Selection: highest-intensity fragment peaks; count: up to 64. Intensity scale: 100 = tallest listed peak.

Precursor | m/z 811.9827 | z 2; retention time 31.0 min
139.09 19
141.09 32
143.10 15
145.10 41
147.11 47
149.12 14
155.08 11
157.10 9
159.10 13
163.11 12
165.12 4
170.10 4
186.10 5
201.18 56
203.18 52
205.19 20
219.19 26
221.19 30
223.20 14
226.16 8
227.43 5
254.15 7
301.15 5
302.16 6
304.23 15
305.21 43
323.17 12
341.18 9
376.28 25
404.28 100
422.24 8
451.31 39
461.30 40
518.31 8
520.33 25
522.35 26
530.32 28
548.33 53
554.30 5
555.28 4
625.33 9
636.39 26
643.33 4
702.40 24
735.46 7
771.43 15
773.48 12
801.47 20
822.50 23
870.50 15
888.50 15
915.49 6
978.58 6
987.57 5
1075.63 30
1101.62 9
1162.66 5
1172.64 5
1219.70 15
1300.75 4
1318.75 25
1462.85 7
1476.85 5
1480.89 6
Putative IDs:
1. [iTRAQ8plex]-VGSPGVSVNAK[iTRAQ8plex] [very strong]
Modified residues: an iTRAQ 8-plex tag on the N-terminus and an iTRAQ 8-plex tag on K11; Monoisotopic mass: 1621.9613 Da; Precursor error: -6.4 ppm; Backbone bonds with an ion: 10 of 10; Taxon: Capra hircus; Neutral mass: 1621.951 Da; Residues the ladder does not order: none
Peak assignments: 155.08 = PG internal | 157.10 = GV internal | 305.21 = whole tag | 376.28 = a1 | 404.28 = b1 | 451.31 = y1 | 461.30 = b2 | 520.33 = a3 | 522.35 = y2 | 530.32 = b3-H2O | 548.33 = b3 | 636.39 = y3 | 702.40 = b5 | 735.46 = y4 | 773.48 = a6 | 801.47 = b6 | 822.50 = y5 | 870.50 = b7-H2O | 888.50 = b7 | 978.58 = y7 | 987.57 = b8 | 1075.63 = y8 | 1101.62 = b9 | 1162.66 = y9 | 1172.64 = b10 | 1219.70 = y10

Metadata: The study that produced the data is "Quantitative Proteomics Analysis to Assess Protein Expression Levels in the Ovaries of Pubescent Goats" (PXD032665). Sample organism: Capra hircus. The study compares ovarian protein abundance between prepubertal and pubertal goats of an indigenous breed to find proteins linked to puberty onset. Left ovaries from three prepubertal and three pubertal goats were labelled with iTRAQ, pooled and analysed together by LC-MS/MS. Recorded for this sample: strain: Anhui white goat; material: ovary; itraq mix: prepubertal and pubertal ovaries. The proteins were cleaved with trypsin. These spectra were measured on Q Exactive HF.